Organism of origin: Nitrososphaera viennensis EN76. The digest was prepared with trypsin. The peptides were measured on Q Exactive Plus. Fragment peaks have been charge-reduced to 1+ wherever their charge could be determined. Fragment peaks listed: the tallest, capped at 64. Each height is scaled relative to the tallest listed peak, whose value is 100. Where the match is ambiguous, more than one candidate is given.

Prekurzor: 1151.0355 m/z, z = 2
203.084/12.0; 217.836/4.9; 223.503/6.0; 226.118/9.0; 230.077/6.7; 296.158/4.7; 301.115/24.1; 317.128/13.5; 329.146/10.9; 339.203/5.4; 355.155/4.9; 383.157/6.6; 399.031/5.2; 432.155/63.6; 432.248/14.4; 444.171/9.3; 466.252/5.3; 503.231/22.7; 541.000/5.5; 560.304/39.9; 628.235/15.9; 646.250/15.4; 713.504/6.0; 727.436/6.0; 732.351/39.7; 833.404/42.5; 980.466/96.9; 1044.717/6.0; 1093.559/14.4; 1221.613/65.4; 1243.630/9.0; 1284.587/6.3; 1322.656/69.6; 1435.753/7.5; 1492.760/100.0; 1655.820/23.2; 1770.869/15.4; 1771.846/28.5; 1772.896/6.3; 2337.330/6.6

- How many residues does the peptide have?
  A total of 22 residues.

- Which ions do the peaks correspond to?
  432.25 y4, 560.30 y5, 732.35 y7, 833.40 y8, 980.47 y9, 1093.56 y10, 1221.61 y12, 1322.66 y13, 1435.75 y14, 1492.76 y15, 1655.82 y16, 1770.87 y17, 203.08 b2, 317.13 b3, 432.16 b4, 646.25 b6, 628.24 b6-18, 230.08 ND internal, 301.12 AND internal, 329.15 NDV internal, 444.17 NDVD internal

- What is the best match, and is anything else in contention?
  MANDVDYGLTAGIFTGDQGEVK - very high, 99%

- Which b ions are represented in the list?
  b2, b3, b4 and b6.

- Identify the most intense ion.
  You are looking at y15 at m/z 1492.760, which corresponds to the last 15 residues (GLTAGIFTGDQGEVK), charge 1+.

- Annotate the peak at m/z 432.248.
  The ion y4 gives the peak at m/z 432.248; it corresponds to the last 4 residues (GEVK), charge 1+.